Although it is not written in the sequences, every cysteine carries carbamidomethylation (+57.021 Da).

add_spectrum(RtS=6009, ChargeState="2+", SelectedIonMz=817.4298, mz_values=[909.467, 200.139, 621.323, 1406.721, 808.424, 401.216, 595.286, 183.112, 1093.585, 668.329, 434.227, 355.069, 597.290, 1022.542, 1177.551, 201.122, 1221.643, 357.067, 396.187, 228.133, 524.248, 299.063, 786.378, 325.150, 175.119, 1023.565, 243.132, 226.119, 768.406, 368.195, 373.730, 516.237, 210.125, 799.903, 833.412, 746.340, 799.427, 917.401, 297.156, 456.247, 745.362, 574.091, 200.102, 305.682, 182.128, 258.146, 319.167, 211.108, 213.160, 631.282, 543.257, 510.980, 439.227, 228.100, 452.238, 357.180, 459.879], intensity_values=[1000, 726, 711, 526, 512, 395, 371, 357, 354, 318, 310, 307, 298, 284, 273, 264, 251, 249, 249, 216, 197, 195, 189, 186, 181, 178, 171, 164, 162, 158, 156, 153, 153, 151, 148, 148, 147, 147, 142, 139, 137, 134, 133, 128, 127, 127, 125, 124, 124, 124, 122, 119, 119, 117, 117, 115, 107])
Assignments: 434.23 = y4 | 597.29 = y5 | 668.33 = y6 | 909.47 = y9 | 1022.54 = y10 | 1093.59 = y11 | 1221.64 = y12 | 1406.72 = y15 | 228.13 = b2 | 258.15 = y2-H2O | 210.13 = b2-H2O | 211.11 = b2-NH3 | 325.15 = b4-NH3 | 396.19 = b5-NH3 | 524.25 = b6-NH3 | 595.29 = b7-NH3 | 200.14 = a2 | 808.42 = p-H2O++ | 200.10 = internal-AQ
Best hit: QVGGAQAIGALAYGTEK [very strong]
Modified residues: none | Theoretical neutral mass: 1632.8471 Da | Matched intensity: 48% | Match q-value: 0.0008 | Protein match: Histidinol dehydrogenase (hisD, O66976)

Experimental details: The sample was prepared from Aquifex aeolicus. The protein sample was treated with trypsin for digestion. Fragmentation: HCD; instrument: Q Exactive.